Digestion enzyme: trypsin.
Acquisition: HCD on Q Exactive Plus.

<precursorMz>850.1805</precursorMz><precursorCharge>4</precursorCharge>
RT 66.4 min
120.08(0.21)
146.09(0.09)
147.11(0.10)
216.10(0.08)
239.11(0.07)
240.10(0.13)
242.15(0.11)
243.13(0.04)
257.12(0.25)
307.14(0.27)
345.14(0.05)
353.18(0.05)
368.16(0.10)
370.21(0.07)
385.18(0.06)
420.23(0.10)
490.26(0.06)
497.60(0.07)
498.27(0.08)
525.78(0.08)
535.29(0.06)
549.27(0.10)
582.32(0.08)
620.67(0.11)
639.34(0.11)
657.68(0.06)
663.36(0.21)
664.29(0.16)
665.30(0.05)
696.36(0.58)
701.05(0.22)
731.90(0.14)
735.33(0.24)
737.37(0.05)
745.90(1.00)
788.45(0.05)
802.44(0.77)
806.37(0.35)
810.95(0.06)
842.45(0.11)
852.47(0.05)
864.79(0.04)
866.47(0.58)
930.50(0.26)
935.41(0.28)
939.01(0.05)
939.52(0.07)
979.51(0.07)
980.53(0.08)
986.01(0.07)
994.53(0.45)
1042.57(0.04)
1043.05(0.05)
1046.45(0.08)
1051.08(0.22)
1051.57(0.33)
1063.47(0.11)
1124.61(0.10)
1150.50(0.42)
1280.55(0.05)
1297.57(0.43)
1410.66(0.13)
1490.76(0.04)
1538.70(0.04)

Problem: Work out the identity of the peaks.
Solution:
Imm-F 120.08
y1 147.11
int SQ 216.10
int LQ 242.15
int LE 243.13
int QQ 257.12
y2 307.14
int SQE 345.14
int LQQ 370.21
int QQQ 385.18
y3 420.23
b8²⁺ 490.26
b13³⁺ 497.60
int LQQQ 498.27
b9²⁺ 525.78
b14³⁺ 535.29
y4 549.27
b10²⁺ 582.32
b16³⁺ 620.67
b11²⁺ 639.34
b17³⁺ 663.36
b12²⁺ 696.36
b18³⁺ 701.05
y6 735.33
b13²⁺ 745.90
b14²⁺ 802.44
y7 806.37
b7 842.45
b22³⁺ 864.79
b15²⁺ 866.47
b16²⁺ 930.50
y8 935.41
b8 979.51
b17-NH3²⁺ 986.01
b17²⁺ 994.53
y9-NH3 1046.45
b18²⁺ 1051.08
b18²⁺ 13C 1051.57
y9 1063.47
b19²⁺ 1124.61
y10 1150.50
y11-NH3 1280.55
y11 1297.57
y12 1410.66
y13 1538.70

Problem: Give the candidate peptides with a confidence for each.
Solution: RLELC[+57.0215]AVHALNNVLQQQLFSQEAADEIC[+57.0215]K, 99%